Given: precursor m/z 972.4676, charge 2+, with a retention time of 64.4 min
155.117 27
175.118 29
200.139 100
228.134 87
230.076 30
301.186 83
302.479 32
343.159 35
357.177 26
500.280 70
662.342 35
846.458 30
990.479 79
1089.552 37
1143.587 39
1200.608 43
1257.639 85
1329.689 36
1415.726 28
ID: LNDADSAGGPEAALSGETIR - fairly high
PTMs: none | Mass error: -1.3 ppm | Explained intensity: 65% | Neutral mass: 1942.921 Da | Cleavage: one end was not made by the enzyme | Order taken from the database: L1-N2, A4-D5, S6-A7, P10-A12, A13-L14, S15-I19
Matched peaks: 175.12 = y1, 200.14 = a2, 228.13 = b2, 230.08 = internal-ND, 343.16 = b3, 500.28 = y4-18, 662.34 = y6, 846.46 = y8, 1143.59 = y11, 1200.61 = y12, 1257.64 = y13, 1415.73 = y15

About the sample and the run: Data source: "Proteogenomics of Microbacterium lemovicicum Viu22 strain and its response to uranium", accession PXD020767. The sample was obtained from Microbacterium sp. LEw-1055. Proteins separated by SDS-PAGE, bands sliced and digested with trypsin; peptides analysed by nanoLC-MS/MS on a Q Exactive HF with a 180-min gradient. The sample: strain: Viu22. Enzymatic digestion was performed using trypsin. Spectra were acquired on Q Exactive HF.